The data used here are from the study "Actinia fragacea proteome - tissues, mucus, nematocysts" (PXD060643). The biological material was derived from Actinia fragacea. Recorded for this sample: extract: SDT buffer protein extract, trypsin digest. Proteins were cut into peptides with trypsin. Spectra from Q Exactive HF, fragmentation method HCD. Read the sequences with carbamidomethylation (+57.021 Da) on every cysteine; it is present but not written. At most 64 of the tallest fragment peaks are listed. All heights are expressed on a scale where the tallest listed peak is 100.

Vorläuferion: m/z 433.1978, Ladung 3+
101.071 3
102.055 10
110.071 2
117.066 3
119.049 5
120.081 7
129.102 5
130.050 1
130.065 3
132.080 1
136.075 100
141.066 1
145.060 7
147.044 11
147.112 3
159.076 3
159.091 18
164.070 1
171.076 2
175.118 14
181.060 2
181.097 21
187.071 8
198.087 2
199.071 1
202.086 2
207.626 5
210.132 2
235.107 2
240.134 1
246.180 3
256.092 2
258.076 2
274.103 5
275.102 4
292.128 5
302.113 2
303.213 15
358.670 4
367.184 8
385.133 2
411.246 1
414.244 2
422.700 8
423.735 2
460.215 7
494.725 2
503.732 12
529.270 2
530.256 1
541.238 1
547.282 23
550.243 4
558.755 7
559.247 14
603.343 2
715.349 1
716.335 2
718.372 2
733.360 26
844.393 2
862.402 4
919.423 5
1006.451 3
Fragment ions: y1 +R = 175.118, y2 +K = 303.213, y4 +DE = 547.282, y5 +W = 733.360, y5^2 = 367.184, y6 +E = 862.402, y7 +G = 919.423, y7^2 = 460.215, y8 +S = 1006.451, y8^2 = 503.732, b2 +YQ = 292.128, y3-H2O = 414.244, y3-H2O^2 = 207.626, y4-H2O = 529.270, y4-NH3 = 530.256, y5-H2O = 715.349, y5-NH3 = 716.335, y5-NH3^2 = 358.670, y6-H2O = 844.393, y6-H2O^2 = 422.700, y8-H2O^2 = 494.725, y9-H2O^2 = 558.755, y9-NH3^2 = 559.247, b2-NH3 = 275.102, internal SG-CO = 117.066, internal SG = 145.060, internal GE-CO = 159.076, internal GE = 187.071, internal SGE-H2O = 256.092, internal SGE = 274.103, internal WD = 302.113, imm(Q) = 101.071, imm(E) = 102.055, imm(Y) = 136.075, imm(W) = 159.091
Best candidate: YQSGEWDEKR, almost certain, 99%
Mods: none; Calculated monoisotopic mass: 1296.5735 Da; Error: -1.5 ppm; Matched intensity: 77%; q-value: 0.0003; From protein: Calcyphosin-like protein (LOC116299150, A0A6P8ICR7); Residues: 146-155; Stretches of unproven order: Y1-Q2, D7-E8